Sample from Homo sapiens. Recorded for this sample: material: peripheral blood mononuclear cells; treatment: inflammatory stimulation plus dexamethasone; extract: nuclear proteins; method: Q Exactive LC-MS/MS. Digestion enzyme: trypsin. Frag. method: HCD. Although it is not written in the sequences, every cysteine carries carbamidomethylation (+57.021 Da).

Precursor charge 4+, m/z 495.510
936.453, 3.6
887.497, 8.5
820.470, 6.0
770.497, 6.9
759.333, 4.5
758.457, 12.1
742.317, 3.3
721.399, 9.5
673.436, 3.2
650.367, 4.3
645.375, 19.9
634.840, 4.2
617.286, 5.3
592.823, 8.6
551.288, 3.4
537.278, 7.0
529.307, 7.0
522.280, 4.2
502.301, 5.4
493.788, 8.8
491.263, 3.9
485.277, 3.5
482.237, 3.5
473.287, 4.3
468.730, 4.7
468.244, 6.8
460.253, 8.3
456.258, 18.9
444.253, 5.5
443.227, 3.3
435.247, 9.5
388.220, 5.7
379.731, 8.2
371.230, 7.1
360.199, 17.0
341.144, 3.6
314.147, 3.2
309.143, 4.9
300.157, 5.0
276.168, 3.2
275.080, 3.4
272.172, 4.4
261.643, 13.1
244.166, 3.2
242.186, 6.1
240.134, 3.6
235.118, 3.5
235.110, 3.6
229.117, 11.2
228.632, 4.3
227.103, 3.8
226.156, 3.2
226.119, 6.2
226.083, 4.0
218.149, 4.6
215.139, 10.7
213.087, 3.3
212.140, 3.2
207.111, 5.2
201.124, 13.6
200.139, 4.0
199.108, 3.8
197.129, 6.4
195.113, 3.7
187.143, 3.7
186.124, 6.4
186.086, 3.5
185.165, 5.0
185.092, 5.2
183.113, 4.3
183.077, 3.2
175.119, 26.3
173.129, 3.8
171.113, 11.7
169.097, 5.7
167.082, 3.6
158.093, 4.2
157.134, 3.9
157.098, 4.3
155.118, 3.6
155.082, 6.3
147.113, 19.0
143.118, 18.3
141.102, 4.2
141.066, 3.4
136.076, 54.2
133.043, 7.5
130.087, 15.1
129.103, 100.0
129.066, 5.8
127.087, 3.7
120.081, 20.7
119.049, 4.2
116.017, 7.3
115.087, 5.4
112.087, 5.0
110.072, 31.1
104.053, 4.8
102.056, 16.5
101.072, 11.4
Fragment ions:
147.113: y1
218.149: y2
460.253: y4
645.375: y6
758.457: y7
379.731: y7²⁺
887.497: y8
444.253: y8²⁺
493.788: y9²⁺
529.307: y10²⁺
242.186: b2
371.230: b3
485.277: b4
129.103: y1-H2O
130.087: y1-NH3
200.139: y2-H2O
201.124: y2-NH3
443.227: y4-NH3
435.247: y8-H2O²⁺
468.244: b4-NH3
314.147: b5-H2O²⁺
742.317: b6-NH3
300.157: internal AVE
101.072: imm. Q
102.056: imm. E
133.043: imm. C(cam)
136.076: imm. Y
Plausible peptides:
  KLENCNYAVELGKNQAK, probable, 90%
Modified residues: only the fixed ones
Calculated mass: 1977.9942 Da
Neutral mass: 1978.011 Da